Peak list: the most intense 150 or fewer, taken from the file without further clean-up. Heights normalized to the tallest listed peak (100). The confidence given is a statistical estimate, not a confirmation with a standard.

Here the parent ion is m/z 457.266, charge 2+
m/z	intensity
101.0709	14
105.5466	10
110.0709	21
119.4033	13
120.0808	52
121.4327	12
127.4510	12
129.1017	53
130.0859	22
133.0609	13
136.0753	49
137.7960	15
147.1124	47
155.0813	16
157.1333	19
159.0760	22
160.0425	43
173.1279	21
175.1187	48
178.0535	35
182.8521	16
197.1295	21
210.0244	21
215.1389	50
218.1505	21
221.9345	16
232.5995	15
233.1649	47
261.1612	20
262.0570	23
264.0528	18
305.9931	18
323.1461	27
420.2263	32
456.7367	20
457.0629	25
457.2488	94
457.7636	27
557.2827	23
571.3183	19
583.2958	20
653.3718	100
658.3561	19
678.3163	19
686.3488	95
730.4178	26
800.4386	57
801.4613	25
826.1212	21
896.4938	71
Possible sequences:
- LFGQHLAK, 95%
Mods: none | Matched intensity: 32% | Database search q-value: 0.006 | Protein match: Torsin-1A (Tor1a, Q9ER39)
Peak annotations: 101.07 -> imm. Q; 110.07 -> imm. H; 120.08 -> imm. F; 129.10 -> y1-H2O; 130.09 -> y1-NH3; 147.11 -> y1; 218.15 -> y2; 233.16 -> a2; 261.16 -> b2; 323.15 -> internal GQH; 583.30 -> b5; 653.37 -> y6; 800.44 -> y7

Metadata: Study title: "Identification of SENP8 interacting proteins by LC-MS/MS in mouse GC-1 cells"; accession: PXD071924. Source species: Mus musculus. Conditions of this sample: strain: GC-1 spermatogonial cell line; material: cell lysate; extract: anti-Flag immunoprecipitation, in-gel digest. The sample was digested using trypsin. Acquisition instrument: Orbitrap Fusion Lumos. The peak lists were processed by MaxQuant, which moves fragments of known charge to their 1+ m/z.